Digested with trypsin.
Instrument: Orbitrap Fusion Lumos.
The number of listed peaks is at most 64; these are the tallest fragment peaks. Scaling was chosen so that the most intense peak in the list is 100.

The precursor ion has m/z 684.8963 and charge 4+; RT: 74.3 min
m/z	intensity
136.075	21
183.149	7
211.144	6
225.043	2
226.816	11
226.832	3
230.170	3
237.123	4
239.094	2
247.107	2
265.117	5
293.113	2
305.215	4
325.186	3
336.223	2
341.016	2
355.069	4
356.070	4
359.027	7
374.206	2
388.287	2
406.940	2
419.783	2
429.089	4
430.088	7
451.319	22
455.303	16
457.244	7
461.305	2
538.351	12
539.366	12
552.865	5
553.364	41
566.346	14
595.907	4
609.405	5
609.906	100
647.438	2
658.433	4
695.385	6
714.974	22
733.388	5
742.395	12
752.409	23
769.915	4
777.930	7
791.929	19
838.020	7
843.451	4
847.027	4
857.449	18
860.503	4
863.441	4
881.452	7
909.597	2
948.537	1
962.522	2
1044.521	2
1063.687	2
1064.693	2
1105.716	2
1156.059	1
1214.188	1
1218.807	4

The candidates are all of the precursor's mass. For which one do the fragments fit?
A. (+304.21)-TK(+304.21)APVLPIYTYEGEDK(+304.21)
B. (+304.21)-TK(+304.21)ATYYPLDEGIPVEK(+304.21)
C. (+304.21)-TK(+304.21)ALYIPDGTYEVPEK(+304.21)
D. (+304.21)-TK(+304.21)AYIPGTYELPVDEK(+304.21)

A, peptide (+304.21)-TK(+304.21)APVLPIYTYEGEDK(+304.21). For the b and y ions, the match counts are 16 for A, 4 for B, 4 for C and 5 for D.

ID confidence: confident
Ion assignments: Imm-Y (136.075); int LP-CO (183.149); int LP (211.144); int YT-CO (237.123); int YT-H2O (247.107); int YT (265.117); int YE (293.113); cleaved tag (305.215); int PIY (374.206); b_2(2+) (419.783); y_1 (451.319); b_3(2+) (455.303); b_5(2+) (553.364); y_2 (566.346); b_6(2+) (609.906); b_7(2+) (658.433); y_3 (695.385); b_8(2+) (714.974); y_4 (752.409); b_10-H2O(2+) (838.020); b_10(2+) (847.027); y_12-NH3(2+) (857.449); y_5-H2O (863.441); y_5 (881.452); b_3 (909.597); y_6 (1044.521); b_5 (1105.716); b_6 (1218.807)